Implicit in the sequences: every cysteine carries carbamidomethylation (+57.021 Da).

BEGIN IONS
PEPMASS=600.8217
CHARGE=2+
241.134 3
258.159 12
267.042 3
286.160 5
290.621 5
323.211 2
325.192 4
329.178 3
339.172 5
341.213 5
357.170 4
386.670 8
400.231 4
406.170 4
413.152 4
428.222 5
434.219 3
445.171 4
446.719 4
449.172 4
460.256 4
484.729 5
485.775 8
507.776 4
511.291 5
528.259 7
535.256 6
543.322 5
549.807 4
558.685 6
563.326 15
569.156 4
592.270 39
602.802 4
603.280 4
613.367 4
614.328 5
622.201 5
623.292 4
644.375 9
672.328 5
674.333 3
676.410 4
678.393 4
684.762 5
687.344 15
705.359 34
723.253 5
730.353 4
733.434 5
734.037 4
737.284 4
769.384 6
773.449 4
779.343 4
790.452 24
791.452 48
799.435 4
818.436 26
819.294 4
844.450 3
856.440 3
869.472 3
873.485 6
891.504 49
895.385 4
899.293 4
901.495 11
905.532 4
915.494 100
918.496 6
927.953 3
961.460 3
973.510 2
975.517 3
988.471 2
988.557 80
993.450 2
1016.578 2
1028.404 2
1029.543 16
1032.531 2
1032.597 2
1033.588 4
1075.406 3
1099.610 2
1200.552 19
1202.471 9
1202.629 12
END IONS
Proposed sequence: WVPILGEMQK [98%]
Modifications: none; Elemental formula: C56H89N13O14S; Calculated mass: 1199.6373 Da; Error: -7.0 ppm; Matched intensity: 29%; Protein: Golgi associated RAB2 interactor family member 5B (Garin5b, L7N480); Species: Mus musculus; Measured neutral mass: 1199.629 Da; Residues whose order the peaks leave open: W1-V2, E7-K10
Assigned peaks: 258.159 a2; 286.160 b2; 535.256 y4; 592.270 y5; 687.344 y6-H2O; 705.359 y6; 818.436 y7; 915.494 y8

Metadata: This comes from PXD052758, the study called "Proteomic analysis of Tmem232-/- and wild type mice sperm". The sample is from Mus musculus. Recorded for this sample: material: sperm from caudal epididymis; time: 8 weeks old; multiplexed genotypes: Tmem232 knockout and wild type. The peptides come from proteins digested with trypsin. Measurements were performed with timsTOF Pro as the instrument. The software merged each recognised isotope cluster into one peak at charge 1.